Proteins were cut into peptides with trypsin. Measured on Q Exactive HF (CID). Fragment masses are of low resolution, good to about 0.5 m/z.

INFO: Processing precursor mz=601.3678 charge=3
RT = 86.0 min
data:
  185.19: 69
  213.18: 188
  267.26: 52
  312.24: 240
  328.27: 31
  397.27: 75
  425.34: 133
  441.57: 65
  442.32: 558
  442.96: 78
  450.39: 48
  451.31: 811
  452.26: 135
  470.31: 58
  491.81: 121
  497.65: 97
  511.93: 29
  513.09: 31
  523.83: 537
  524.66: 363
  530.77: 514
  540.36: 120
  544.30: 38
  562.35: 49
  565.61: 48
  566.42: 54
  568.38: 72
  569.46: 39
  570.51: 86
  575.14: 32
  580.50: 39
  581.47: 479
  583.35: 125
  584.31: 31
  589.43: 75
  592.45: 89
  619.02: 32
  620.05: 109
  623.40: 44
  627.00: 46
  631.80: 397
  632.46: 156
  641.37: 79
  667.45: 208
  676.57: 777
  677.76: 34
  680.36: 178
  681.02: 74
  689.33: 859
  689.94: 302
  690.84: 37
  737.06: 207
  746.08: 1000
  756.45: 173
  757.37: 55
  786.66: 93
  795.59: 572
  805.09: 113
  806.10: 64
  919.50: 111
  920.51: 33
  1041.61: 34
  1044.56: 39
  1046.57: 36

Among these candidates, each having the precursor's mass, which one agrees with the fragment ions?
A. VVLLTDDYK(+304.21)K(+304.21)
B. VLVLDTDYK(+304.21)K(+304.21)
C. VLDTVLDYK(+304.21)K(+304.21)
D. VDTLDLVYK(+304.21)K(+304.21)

B, VLVLDTDYK(+304.21)K(+304.21). Matched b and y ion counts: 13 for A, 17 for B, 12 for C and 8 for D.

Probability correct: 99%
Explained peaks:
ion	m/z
y(1)	451.31
y(2)²⁺	442.32
y(3)	1046.57
y(3)²⁺	523.83
y(4)²⁺	581.47
y(5)²⁺	631.80
y(6)²⁺	689.33
y(7)²⁺	746.08
y(7)³⁺	497.65
y(8)²⁺	795.59
y(8)³⁺	530.77
b(2)	213.18
b(3)	312.24
b(4)	425.34
b(5)	540.36
b(6)	641.37
b(7)	756.45
b(8)	919.50
b(9)²⁺	676.57
y(6)-H2O²⁺	680.36
y(7)-H2O²⁺	737.06
y(8)-H2O²⁺	786.66
b(9)-H2O²⁺	667.45
a(2)	185.19
y(1) M+1	452.26
b(7) M+1	757.37
b(8) M+1	920.51